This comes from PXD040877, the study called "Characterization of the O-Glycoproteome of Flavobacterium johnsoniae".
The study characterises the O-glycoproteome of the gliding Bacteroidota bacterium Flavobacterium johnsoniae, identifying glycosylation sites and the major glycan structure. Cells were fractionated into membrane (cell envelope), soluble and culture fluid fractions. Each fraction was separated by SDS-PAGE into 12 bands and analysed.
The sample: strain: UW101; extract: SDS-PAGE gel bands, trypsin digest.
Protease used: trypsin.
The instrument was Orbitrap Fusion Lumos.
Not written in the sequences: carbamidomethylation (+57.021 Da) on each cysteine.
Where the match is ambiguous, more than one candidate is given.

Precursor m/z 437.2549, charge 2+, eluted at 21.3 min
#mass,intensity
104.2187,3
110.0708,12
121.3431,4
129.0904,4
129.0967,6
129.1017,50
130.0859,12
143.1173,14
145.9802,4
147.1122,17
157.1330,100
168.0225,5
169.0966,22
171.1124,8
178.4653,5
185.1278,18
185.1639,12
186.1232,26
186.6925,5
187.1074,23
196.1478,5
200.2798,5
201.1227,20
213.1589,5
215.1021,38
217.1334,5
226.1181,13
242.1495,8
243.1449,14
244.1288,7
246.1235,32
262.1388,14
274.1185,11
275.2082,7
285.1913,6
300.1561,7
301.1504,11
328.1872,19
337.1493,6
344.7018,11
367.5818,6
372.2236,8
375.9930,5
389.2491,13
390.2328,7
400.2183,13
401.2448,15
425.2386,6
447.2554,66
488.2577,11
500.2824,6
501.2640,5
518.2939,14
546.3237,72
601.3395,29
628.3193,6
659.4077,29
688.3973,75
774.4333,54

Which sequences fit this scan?
VDIVGKDK
Confidence: confident, 99%

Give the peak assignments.
129.10 = y1-H2O | 130.09 = y1-NH3 | 147.11 = y1 | 187.11 = a2 | 215.10 = b2 | 244.13 = y2-H2O | 262.14 = y2 | 285.19 = int VGK | 301.15 = int GKD | 328.19 = b3 | 372.22 = y3-H2O | 390.23 = y3 | 400.22 = int VGKD | 447.26 = y4 | 546.32 = y5 | 659.41 = y6 | 774.43 = y7
Looks chimeric with: ALGLENKK (2+), giving 185.13 = b2 | 242.15 = b3 | 275.21 = y2 | 389.25 = y3 | 518.29 = y4 | 688.40 = y6